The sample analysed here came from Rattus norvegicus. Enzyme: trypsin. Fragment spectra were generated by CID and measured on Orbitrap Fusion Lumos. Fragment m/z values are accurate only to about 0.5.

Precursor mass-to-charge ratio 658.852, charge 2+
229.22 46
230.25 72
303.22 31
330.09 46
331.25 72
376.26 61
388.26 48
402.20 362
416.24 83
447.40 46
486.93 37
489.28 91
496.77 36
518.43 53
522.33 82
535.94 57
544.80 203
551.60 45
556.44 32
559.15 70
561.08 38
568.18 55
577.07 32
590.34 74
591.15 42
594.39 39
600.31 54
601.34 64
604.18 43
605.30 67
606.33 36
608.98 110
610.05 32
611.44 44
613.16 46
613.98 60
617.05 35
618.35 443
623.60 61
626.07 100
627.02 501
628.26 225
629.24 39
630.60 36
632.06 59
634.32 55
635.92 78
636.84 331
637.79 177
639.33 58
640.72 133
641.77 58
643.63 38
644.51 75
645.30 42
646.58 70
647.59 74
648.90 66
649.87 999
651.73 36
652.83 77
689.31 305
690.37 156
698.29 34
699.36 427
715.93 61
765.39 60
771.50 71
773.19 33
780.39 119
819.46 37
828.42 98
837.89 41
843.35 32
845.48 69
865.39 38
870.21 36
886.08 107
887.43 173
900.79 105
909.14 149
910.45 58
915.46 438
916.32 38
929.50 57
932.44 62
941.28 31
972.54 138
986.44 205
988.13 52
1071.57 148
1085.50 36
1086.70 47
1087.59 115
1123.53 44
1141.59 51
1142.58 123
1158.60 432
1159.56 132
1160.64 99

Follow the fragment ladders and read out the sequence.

For precursor m/z 658.852 and charge 2+: neutral mass 1315.689 Da.

y ladder (C-terminus first), start = water + proton (19.018):
y(n) 402.20: +383.18 = residues not identified by this step
y(n) 699.36: +297.16 = a gap consistent with C(+57.02) + H
y(n) 828.42: +129.06 = E
y(n) 929.50: +101.08 = T
y(n) 986.44: +56.94 = G
MH+ - last y ion: 330.26 = T with the terminal +229.16

Take a proton (1.007) as the start and read the b series from the N-terminus:
b1 331.25: +330.24 = T with the terminal +229.16
b2 388.26: +57.01 = G
b3 489.28: +101.02 = T
b4 618.35: +129.07 = E
b5 689.31: +70.96 = A
b7 915.46: +226.15 = a gap consistent with E + P, or L/I + L/I
b8 972.54: +57.08 = G
b9 1071.57: +99.03 = V
b10 1142.58: +71.01 = A
Final b -> MH+ less water: 156.11 = R

Partial sequence: [TMT6plex]-TGTEA<226.15>GVAR.

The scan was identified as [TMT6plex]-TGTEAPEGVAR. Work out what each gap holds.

PE accounts for the 226.15 gap (calc. 226.095).
Calculated mass 1315.693 Da; observed 1315.689 Da.

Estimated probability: 0.99
Ion assignments: 402.20 = y4; 699.36 = y7; 828.42 = y8; 929.50 = y9; 986.44 = y10; 331.25 = b1; 388.26 = b2; 489.28 = b3; 618.35 = b4; 689.31 = b5; 915.46 = b7; 972.54 = b8; 1071.57 = b9; 1142.58 = b10; 600.31 = b4-H2O; 303.22 = a1; 590.34 = a4; 887.43 = a7; 649.87 = precursor-H2O++; 690.37 = b5 isotope; 916.32 = b7 isotope